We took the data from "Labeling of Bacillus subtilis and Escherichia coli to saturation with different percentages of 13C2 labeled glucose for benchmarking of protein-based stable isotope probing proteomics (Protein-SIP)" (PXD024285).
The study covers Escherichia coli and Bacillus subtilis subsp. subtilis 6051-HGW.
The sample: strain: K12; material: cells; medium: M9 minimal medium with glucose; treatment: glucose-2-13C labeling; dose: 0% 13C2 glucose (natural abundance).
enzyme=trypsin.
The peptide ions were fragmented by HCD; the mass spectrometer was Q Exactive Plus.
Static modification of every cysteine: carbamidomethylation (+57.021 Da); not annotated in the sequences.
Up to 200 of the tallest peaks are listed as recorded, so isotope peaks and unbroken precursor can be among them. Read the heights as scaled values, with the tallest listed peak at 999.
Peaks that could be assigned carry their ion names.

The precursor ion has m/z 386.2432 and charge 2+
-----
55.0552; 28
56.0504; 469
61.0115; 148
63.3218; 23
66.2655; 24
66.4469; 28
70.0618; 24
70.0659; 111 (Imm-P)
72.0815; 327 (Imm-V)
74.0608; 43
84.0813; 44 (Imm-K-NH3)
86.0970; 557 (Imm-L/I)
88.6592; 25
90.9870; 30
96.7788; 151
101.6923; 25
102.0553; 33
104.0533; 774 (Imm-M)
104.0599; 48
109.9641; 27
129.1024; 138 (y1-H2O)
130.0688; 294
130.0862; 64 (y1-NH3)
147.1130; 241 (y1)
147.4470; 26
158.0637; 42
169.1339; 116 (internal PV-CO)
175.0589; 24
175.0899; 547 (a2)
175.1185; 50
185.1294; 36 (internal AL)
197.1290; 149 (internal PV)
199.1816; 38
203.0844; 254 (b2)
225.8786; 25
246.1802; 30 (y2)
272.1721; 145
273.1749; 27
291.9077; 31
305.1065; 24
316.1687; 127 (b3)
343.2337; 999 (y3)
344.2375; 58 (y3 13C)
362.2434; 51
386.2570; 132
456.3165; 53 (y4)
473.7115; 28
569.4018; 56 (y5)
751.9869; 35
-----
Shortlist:
* MALIPVK: near certain
Monoisotopic mass: 770.4724 Da
Precursor error: -0.8 ppm
Share of listed intensity explained: 69%
Backbone bonds with an ion: 5 of 6
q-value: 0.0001
Source protein: Lipoyl synthase (lipA, P60718)
Order taken from the database: M1-A2